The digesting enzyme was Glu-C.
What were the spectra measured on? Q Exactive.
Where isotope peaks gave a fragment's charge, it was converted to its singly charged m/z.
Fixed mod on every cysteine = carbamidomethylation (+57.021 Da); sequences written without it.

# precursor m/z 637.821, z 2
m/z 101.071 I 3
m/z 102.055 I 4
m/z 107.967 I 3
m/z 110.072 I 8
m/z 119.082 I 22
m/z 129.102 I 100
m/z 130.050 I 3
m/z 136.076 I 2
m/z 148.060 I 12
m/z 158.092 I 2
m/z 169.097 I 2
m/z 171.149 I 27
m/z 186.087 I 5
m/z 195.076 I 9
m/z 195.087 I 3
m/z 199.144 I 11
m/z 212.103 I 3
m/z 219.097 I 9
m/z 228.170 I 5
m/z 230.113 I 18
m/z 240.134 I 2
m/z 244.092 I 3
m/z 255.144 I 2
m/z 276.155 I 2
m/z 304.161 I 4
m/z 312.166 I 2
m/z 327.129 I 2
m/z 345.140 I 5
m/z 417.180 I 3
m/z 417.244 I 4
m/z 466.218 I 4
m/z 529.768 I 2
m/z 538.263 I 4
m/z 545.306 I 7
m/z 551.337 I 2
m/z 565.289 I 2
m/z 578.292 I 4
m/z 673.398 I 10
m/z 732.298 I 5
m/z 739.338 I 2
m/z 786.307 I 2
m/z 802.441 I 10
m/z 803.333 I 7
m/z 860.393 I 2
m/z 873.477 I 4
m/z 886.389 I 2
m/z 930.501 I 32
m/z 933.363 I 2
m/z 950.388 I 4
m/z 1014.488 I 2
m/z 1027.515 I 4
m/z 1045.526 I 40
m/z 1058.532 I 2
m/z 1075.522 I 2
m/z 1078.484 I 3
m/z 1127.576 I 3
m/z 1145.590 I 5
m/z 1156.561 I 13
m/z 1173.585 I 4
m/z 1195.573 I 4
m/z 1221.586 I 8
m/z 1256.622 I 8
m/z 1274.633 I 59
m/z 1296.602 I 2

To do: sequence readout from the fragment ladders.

The 2+ precursor at m/z 637.821 corresponds to a neutral mass of 1273.627 Da.

y series, C-terminal residue first, counted from water plus a proton (19.018):
y1 148.060: +129.042 = E
y2 304.161: +156.101 = R
y3 417.244: +113.083 = L/I
y4 545.306: +128.062 = Q
y5 673.398: +128.092 = K
y6 802.441: +129.043 = E
y7 873.477: +71.036 = A
y8 930.501: +57.024 = G
y9 1045.526: +115.025 = D
y10 1173.585: +128.059 = Q
Delta mass, final y ion to intact peptide (MH+): 101.05 = T

The b ions, taken from the N-terminus, build up from a proton (1.007):
b2 230.113: +229.106 = a gap that fits Q + T (order open)
b3 345.140: +115.027 = D
b(n) 1127.576: +782.436 = a gap, left open
What is left from the last b ion to MH+ less water: 129.05 = E

This spectrum was matched to TQDGAEKQLRE, which has a computed mass of 1273.626 Da. The steps do not tell L from I, so the letters chosen there are not shown by the ladders.

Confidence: firm
Annotation:
- imm Q, 101.071
- imm E, 102.055
- y1-H2O, 130.050
- y1, 148.060
- b2-H2O, 212.103
- b2, 230.113
- internal-DGA, 244.092
- y2, 304.161
- b3-H2O, 327.129
- b3, 345.140
- y3, 417.244
- y4, 545.306
- y10-H2O 2+, 578.292
- y5, 673.398
- y6, 802.441
- y7, 873.477
- y8, 930.501
- y9-H2O, 1027.515
- y9, 1045.526
- b10, 1127.576
- y10-NH3, 1156.561
- y10, 1173.585
- precursor, 1274.633